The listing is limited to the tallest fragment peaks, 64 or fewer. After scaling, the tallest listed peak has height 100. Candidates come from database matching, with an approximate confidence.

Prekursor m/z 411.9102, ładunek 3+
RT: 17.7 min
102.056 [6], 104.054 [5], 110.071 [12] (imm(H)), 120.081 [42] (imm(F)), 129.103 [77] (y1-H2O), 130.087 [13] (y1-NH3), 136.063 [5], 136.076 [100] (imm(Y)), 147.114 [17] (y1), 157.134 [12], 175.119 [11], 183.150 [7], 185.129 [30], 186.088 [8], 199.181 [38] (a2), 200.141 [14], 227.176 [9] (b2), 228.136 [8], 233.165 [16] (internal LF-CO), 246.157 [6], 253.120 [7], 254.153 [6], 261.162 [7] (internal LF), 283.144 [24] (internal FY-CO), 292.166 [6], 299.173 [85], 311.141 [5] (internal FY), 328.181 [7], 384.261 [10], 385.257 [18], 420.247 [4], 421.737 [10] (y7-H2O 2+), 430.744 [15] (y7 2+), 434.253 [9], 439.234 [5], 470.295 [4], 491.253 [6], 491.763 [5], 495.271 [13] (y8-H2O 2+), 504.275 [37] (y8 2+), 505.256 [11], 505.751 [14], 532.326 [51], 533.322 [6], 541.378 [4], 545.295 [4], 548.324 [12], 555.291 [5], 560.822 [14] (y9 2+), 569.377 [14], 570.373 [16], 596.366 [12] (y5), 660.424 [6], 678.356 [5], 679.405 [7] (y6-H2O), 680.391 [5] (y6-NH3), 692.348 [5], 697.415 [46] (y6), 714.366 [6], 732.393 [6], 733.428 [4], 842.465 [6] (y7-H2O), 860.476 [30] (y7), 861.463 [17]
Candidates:
* ILFYTGRVHK, 0.99
Intensity explained: 54%
Bonds covered: 6 of 9
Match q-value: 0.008
Neutral mass: 1232.709 Da
Order taken from the database: G6-H9

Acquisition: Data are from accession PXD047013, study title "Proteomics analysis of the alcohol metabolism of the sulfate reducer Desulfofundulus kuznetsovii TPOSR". Biological source: Desulfofundulus sp. TPOSR. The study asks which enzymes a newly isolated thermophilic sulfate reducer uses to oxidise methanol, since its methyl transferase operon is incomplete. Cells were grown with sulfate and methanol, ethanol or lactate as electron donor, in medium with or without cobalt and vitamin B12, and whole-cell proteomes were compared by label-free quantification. Sample details: strain: TPOSR (DSM 110707); genome: GCF_011393055.1; material: cells; treatment: lactate (20 mM) as electron donor; time: mid-exponential phase. Digestion was done with trypsin. Setup: Orbitrap Exploris 480, HCD.